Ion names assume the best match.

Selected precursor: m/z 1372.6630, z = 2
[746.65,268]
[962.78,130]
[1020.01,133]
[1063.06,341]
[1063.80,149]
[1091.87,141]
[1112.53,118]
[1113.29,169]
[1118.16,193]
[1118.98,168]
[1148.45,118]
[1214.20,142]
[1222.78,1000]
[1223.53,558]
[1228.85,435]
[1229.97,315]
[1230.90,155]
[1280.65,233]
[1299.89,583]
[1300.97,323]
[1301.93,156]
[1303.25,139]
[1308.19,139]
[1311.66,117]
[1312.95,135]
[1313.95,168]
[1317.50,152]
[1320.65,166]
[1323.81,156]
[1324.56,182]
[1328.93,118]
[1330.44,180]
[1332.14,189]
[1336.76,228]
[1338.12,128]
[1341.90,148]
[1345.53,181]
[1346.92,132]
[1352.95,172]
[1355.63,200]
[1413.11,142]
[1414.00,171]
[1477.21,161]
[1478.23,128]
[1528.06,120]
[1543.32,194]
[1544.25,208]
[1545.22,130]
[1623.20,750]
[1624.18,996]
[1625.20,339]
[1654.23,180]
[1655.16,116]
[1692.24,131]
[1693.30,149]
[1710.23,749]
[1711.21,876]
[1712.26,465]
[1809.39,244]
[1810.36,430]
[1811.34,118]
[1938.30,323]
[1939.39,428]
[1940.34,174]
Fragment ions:
y16 isotope: 1711.21
y15: 1623.20
y16: 1710.23
y12: 1299.89
y11: 1228.85
y18 isotope: 1939.39
y18: 1938.30
y12 isotope: 1300.97
y11 isotope: 1229.97
y7: 746.65
y17: 1809.39
b16: 1654.23
y13: 1413.11
y10: 1091.87
y9: 962.78
y21(2+): 1112.53
b16 isotope: 1655.16
Top candidate: GEDGYVSVEVSPLLAHETDETLNAAK (confidence 90%)
Mods: none | Precursor error: -2.7 ppm | Backbone bonds with an ion: 11 of 25 | Measured neutral mass: 2743.311 Da | Order not shown by the fragments: G1-Y5, V6-V8, P12-L13, T18-D19, E20-K26

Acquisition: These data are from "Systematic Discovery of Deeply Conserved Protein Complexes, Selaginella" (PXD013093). This sample is of Selaginella moellendorffii origin. The sample: run type: fraction series; material: green tissue; extract: native protein extract, size exclusion chromatography; fraction: SEC fraction 26. Proteins were digested with trypsin. MS instrument: Orbitrap Fusion Lumos. Low-resolution MS/MS; allow 0.5 m/z on fragment masses.